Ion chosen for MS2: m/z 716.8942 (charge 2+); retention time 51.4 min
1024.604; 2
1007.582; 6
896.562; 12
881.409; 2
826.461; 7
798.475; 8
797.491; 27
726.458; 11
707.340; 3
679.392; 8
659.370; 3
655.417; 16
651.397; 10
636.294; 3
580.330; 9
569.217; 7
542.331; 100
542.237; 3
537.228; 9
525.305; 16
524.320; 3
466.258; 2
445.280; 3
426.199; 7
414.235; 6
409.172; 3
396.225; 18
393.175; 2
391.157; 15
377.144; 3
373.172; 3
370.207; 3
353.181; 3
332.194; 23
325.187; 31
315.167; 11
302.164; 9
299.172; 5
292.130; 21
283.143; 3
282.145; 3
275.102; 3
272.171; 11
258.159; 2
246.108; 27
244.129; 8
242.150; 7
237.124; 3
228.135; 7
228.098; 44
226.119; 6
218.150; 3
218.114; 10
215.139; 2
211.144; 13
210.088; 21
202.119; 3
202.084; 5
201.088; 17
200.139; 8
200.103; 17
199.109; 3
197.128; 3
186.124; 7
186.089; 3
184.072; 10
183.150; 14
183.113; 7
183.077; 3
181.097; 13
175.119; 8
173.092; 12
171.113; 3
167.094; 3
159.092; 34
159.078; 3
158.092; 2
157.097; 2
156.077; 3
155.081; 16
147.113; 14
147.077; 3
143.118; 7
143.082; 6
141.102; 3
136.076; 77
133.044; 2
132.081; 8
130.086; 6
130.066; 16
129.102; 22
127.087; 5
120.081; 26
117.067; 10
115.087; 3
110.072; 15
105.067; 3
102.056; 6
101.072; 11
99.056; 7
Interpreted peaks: 542.331 y5, 136.076 Y immonium, 228.098 b2-H2O, 325.187 int. PLN, 246.108 b2, 797.491 y8, 332.194 y3, 129.102 y1-H2O, 292.130 int. YQ, 396.225 int. PLNA, 655.417 y6, 525.305 y5-NH3, 391.157 b3-H2O, 147.113 y1, 183.150 int. LP-CO, 211.144 int. LP, 896.562 y9, 101.072 Q immonium, 726.458 y7, 315.167 y3-NH3, 117.067 a1, 218.114 a2, 537.228 b4, 200.139 y2-H2O, 242.150 int. VAA, 228.135 int. QV, 143.118 int. VA-CO, 130.086 y1-NH3, 1007.582 y10-NH3, 143.082 int. AA, 299.172 int. QVA, 171.113 int. VA, 218.150 y2, 636.294 b5, 115.087 int. AA-CO, 370.207 int. QVAA, 186.089 int. NA, 445.280 y4, 409.172 b3, 707.340 b6, 158.092 int. NA-CO, 1024.604 y10
Assignment: [Carbamidomethyl]-STYQVAALPLNAK
Estimated confidence: moderate

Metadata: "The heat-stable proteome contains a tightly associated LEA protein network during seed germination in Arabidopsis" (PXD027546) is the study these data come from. Taxonomy: Arabidopsis thaliana. Sample details: strain: Col-0; genotype: wild type; extract: heat-stable protein fraction. The protein sample was treated with trypsin for digestion. Instrument = Q Exactive HF; fragmentation = HCD.